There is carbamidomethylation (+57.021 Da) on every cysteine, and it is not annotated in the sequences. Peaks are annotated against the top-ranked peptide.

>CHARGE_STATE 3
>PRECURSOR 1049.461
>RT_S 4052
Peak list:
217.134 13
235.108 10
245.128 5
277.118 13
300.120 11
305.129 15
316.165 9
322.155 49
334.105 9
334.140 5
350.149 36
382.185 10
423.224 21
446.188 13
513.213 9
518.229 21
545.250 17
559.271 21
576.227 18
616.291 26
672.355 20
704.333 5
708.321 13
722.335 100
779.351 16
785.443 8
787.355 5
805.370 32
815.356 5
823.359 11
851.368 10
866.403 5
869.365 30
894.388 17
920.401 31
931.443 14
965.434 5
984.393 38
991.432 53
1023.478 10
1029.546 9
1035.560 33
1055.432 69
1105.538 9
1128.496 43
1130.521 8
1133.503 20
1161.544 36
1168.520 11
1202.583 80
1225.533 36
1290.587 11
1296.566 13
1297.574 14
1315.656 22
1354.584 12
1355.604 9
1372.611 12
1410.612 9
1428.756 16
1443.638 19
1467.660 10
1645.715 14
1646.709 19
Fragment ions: 217.134 internal PF-CO | 235.108 internal YA | 245.128 internal PF | 277.118 internal FE | 300.120 internal PSD | 316.165 internal APF | 322.155 a2 | 334.105 internal ADM[+15.9949] | 334.140 internal FEG | 350.149 b2 | 382.185 internal PFH | 423.224 y3 | 513.213 b3 | 545.250 internal YPFH | 576.227 internal PSDFE | 616.291 internal PFHYA | 704.333 y6-H2O | 722.335 y6 | 805.370 y7-CH4SO | 823.359 b13^2 | 851.368 y7-H2O | 866.403 a6 | 869.365 y7 | 894.388 b6 | 920.401 y8-CH4SO | 984.393 y8 | 991.432 y9-CH4SO | 1055.432 y9 | 1128.496 b8 | 1161.544 y11-CH4SO | 1168.520 y10 | 1225.533 b9 | 1290.587 y12-CH4SO | 1354.584 y12 | 1372.611 b10 | 1443.638 b11 | 1645.715 b13 | 1646.709 b13 13C
Leading candidate: WYYPFHYAPFASDFEGIADM[+15.9949]PSDFEK (near certain, 99%)
Elemental formula: C151H192N30O43S | Calculated mass: 3145.3480 Da | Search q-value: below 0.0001 | Source protein: 5'-3' exoribonuclease 2 (XRN2, Q9H0D6) | Precursor neutral mass: 3145.361 Da | Order not shown by the fragments: W1-Y2, P4-H6, Y7-A8, S12-D13, E15-G16, P21-D23, F24-K26

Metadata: The sample originates from Homo sapiens. Sample details: strain: HEK293T; material: cells; treatment: paclitaxel (mitotic arrest); time: mitosis; medium: DMEM with 10% fetal bovine serum; extract: anti-FLAG immunoprecipitation, in-gel digest. Digestion of the proteins employed trypsin. The instrument in this experiment was Q Exactive HF; ions were fragmented by HCD.